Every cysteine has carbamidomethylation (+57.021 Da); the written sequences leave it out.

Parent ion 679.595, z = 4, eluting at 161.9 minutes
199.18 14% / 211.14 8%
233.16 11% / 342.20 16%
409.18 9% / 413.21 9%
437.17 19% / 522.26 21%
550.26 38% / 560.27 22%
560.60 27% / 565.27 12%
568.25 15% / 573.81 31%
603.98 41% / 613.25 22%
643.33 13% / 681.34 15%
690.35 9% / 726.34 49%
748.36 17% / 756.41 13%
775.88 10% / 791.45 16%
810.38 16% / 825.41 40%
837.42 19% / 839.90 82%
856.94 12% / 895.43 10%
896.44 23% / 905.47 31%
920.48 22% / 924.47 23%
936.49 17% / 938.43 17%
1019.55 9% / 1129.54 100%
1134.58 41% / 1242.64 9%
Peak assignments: 1129.54 = y9, 839.90 = y14^2, 726.34 = b7, 825.41 = b8, 550.26 = internal PSDHL, 560.60 = y14^3+i, 896.44 = y15^2, 924.47 = b9, 560.27 = y14^3, 613.25 = b6, 748.36 = y6, 681.34 = y11-H2O^2, 565.27 = y9^2, 895.43 = y7, 690.35 = y11^2, 1242.64 = y10, 1019.55 = b10-H2O, 211.14 = internal IP
Candidate: DPQSGQLVVIPSDHLPHFAELMER
Assignment confidence: 0.90
Molecular formula: C120H187N33O37S
Share of listed intensity explained: 55%
Protein match: Trinucleotide repeat-containing gene 18 protein (TNRC18, O15417)
Protein positions: 852-875

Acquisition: This one is from Homo sapiens. Recorded for this sample: strain: LoVo. The sample was digested using trypsin. Tandem mass spectra were obtained by HCD.